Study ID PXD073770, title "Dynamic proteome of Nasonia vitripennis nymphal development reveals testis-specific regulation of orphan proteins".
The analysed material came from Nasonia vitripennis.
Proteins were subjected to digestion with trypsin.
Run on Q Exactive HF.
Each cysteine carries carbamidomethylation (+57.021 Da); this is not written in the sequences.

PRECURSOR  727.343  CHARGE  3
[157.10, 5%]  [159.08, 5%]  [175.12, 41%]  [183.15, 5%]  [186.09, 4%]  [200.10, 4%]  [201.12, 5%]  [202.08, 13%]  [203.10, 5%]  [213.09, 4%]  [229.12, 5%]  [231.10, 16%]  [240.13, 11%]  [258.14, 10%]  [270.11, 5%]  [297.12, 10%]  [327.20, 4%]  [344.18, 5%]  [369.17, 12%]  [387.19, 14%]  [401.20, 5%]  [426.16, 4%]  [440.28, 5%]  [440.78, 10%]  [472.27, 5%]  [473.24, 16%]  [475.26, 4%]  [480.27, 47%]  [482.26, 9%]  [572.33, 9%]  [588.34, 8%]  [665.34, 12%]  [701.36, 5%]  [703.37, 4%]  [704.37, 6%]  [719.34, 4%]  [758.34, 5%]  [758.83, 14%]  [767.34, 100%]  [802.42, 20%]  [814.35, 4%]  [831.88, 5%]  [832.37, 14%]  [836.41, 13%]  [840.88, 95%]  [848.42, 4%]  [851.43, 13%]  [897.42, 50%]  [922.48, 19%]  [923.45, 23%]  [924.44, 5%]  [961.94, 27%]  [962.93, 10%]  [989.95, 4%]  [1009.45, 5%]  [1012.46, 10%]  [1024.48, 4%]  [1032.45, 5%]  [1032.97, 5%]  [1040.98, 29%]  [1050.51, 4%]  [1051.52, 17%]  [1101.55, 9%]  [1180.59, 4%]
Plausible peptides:
  VGTEIFPNEFTSGNGQPAHR + a sodium ion in place of a proton (+21.982 Da) (site open): 0.90
Organism: Nasonia vitripennis
Ion assignments: 157.10 = b2; 159.08 = int(GT); 175.12 = y1; 186.09 = int(GQ); 203.10 = int(TE-CO); 213.09 = int(TE-H2O); 231.10 = int(TE); 240.13 = b3-H2O; 258.14 = b3; 344.18 = int(TEI); 369.17 = b4-H2O; 387.19 = b4; 401.20 = int(GTEI); 480.27 = y4; 482.26 = b5-H2O; 665.34 = y6; 758.34 = y14-H2O^2; 758.83 = y14-NH3^2; 767.34 = y14^2; 832.37 = y15-NH3^2; 836.41 = y8; 840.88 = y15^2; 897.42 = y16^2; 961.94 = y17^2; 1009.45 = b9; 1012.46 = y18^2; 1024.48 = y10; 1040.98 = y19^2